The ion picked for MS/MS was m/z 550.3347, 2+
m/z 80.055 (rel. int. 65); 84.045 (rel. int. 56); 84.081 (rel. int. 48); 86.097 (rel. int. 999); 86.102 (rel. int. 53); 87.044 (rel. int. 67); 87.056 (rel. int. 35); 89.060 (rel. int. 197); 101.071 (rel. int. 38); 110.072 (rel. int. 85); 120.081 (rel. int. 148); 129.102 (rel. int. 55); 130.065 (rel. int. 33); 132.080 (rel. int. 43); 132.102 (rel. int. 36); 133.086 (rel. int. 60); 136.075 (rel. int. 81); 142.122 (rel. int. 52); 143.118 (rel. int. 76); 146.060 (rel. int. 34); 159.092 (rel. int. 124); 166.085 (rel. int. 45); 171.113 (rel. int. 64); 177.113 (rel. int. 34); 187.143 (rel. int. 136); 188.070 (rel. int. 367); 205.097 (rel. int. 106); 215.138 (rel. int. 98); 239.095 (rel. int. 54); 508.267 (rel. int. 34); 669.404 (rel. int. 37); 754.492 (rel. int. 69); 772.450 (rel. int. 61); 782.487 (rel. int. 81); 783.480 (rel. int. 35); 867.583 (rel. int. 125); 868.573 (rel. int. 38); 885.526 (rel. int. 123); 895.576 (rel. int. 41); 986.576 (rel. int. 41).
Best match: LTILRNALW
Probability correct: 99%
PTMs: none; Formula: C52H86N14O12; Calculated mass: 1098.6550 Da; Mass error: -0.1 ppm; Backbone bonds with an ion: 5 of 8; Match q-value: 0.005; Stretches of unproven order: L4-A7
Assignments:
86.097 Imm-L/I
87.056 Imm-N
159.092 Imm-W
187.143 a2
205.097 y1
215.138 b2
754.492 a7
772.450 y6
782.487 b7
885.526 y7
895.576 b8
986.576 y8

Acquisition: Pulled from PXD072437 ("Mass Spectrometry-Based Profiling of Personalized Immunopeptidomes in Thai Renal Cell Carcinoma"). In terms of species, the sample is from Homo sapiens. Experimental condition: material: kidney tumour tissue; clinical group: renal cell carcinoma; extract: HLA class I immunopeptides (W6/32 immunoprecipitation); fraction: 8. Protease digestion: not performed. Data acquired on Q Exactive HF.